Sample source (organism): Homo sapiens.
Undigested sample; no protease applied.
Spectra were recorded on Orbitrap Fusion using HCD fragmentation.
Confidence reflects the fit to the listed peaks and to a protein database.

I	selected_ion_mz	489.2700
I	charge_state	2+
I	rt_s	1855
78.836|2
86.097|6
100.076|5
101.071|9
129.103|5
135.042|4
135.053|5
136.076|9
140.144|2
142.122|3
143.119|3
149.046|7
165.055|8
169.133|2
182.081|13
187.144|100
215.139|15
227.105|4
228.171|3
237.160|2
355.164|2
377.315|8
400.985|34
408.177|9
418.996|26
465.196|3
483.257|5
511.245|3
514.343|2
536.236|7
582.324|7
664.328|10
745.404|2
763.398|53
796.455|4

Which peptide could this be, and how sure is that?
TIVKAGPEY, probability 0.99

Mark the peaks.
86.097 (immonium L/I), 136.076 (immonium Y), 182.081 (y1), 187.144 (a2), 215.139 (b2), 227.105 (internal PE), 228.171 (internal VK), 355.164 (internal AGPE), 408.177 (y3), 465.196 (y4), 536.236 (y5), 664.328 (y6), 763.398 (y7), 796.455 (b8)

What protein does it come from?
Double-stranded RNA-binding protein Staufen homolog 2 (STAU2, Q9NUL3), residues 294 to 302.

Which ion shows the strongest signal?
m/z 187.144 is identified as a2, representing the first 2 residues (TI), charge 1+, minus CO.